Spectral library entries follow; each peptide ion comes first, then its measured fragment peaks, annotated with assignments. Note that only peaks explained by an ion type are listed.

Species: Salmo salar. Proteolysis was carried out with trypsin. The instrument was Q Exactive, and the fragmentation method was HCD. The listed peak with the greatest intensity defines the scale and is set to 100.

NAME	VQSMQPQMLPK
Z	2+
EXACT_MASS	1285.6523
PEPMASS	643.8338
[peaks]
m=101.071;h=24 imm. Q
m=104.053;h=10 imm. M
m=129.102;h=33 y1-H2O
m=130.086;h=18 y1-NH3
m=147.112;h=36 y1
m=188.103;h=5 int QS-CO
m=191.085;h=6 int SM-CO
m=200.140;h=16 a2
m=211.108;h=68 b2-NH3
m=216.097;h=11 int QS
m=219.079;h=7 int SM
m=226.118;h=48 int QP
m=226.155;h=18 y2-H2O
m=228.134;h=100 b2
m=244.166;h=93 y2
m=260.106;h=13 int MQ
m=297.155;h=26 b3-H2O
m=298.141;h=6 b3-NH3
m=315.165;h=29 b3
m=329.128;h=8 int QSM-H2O
m=347.137;h=20 int QSM
m=357.159;h=61 int MQP
m=357.249;h=16 y3
m=470.243;h=50 int PQML
m=488.290;h=10 y4
m=585.293;h=11 y10-H2O^2+
m=713.403;h=79 y6
m=824.429;h=14 y7-NH3
m=841.457;h=11 y7
m=972.492;h=8 y8
m=1059.529;h=45 y9
END
Match probability: 99%

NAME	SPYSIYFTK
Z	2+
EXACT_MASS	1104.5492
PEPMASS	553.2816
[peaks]
m=120.081;h=29 imm. F
m=129.102;h=22 y1-H2O
m=130.086;h=12 y1-NH3
m=136.076;h=100 imm. Y
m=147.113;h=21 y1
m=157.097;h=76 a2
m=173.128;h=3 int SI-CO
m=185.092;h=42 b2
m=201.123;h=10 int SI
m=221.128;h=2 int FT-CO
m=223.108;h=5 int YS-CO
m=230.150;h=9 y2-H2O
m=233.128;h=34 int PY-CO
m=248.160;h=29 y2
m=249.124;h=4 int FT
m=251.102;h=8 int YS
m=261.124;h=12 int PY
m=277.155;h=3 int IY
m=283.143;h=6 int YF-CO
m=311.139;h=6 int YF
m=330.145;h=12 b3-H2O
m=346.175;h=12 int YSI-H2O
m=348.155;h=11 b3
m=364.185;h=15 int YSI
m=377.217;h=3 y3-H2O
m=395.229;h=25 y3
m=412.183;h=3 int YFT
m=417.175;h=5 b4-H2O
m=435.189;h=2 b4
m=500.757;h=7 y8-H2O^2+
m=509.768;h=13 y8^2+
m=530.263;h=6 b5-H2O
m=540.282;h=3 y4-H2O
m=558.293;h=18 y4
m=671.375;h=10 y5
m=758.411;h=37 y6
m=903.454;h=4 y7-H2O
m=921.469;h=32 y7
END
Match probability: 99%

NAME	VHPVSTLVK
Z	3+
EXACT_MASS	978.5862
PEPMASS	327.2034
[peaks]
m=110.064;h=2 b2-H2O^2+
m=110.072;h=41 imm. H
m=129.103;h=57 y1-H2O
m=130.087;h=52 y1-NH3
m=147.113;h=91 y1
m=180.136;h=6 y3^2+
m=209.140;h=13 a2
m=228.172;h=7 y2-H2O
m=229.155;h=3 y2-NH3
m=237.135;h=100 b2
m=246.182;h=45 y2
m=260.649;h=2 b5^2+
m=266.150;h=16 int PVS-H2O
m=284.161;h=14 int PVS
m=302.172;h=3 int STL
m=306.192;h=14 a3
m=315.197;h=2 y6-NH3^2+
m=316.178;h=9 b3-H2O
m=334.189;h=9 b3
m=359.266;h=19 y3
m=405.262;h=5 a4
m=433.258;h=13 b4
m=442.303;h=3 y4-H2O
m=460.314;h=11 y4
m=502.278;h=8 b5-H2O
m=520.287;h=4 b5
m=547.343;h=3 y5
m=603.328;h=2 b6-H2O
END
Match probability: 99%